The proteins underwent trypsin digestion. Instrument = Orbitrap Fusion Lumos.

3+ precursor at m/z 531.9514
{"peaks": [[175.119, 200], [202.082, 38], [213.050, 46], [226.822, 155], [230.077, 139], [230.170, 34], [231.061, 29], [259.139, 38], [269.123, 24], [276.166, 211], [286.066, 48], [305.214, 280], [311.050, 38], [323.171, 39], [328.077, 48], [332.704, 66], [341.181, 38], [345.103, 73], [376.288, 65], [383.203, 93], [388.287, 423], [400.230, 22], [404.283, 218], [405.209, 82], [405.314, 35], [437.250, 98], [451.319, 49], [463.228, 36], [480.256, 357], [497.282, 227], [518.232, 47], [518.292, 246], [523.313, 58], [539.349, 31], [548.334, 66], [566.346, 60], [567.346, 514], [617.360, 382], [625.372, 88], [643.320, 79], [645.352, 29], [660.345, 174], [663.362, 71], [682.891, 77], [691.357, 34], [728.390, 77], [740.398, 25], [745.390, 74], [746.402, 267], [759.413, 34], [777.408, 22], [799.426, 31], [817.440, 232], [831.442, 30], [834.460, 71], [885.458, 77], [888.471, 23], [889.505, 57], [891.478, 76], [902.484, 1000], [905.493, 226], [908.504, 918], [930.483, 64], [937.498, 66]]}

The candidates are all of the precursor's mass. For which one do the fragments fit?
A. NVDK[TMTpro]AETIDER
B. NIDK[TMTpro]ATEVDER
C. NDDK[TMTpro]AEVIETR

NDDK[TMTpro]AEVIETR (C).

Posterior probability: 0.99
Assigned peaks:
175.119  y1
276.166  y2
405.209  y3
518.292  y4
617.360  y5
746.402  y6
817.440  y7
625.372  y8²⁺
682.891  y9²⁺
740.398  y10²⁺
230.077  b2
345.103  b3
777.408  b4
259.139  y2-NH3
728.390  y6-H2O
799.426  y7-H2O
213.050  b2-NH3
328.077  b3-NH3
202.082  a2
663.362  DDK[TMTpro] internal
305.214  cleaved tag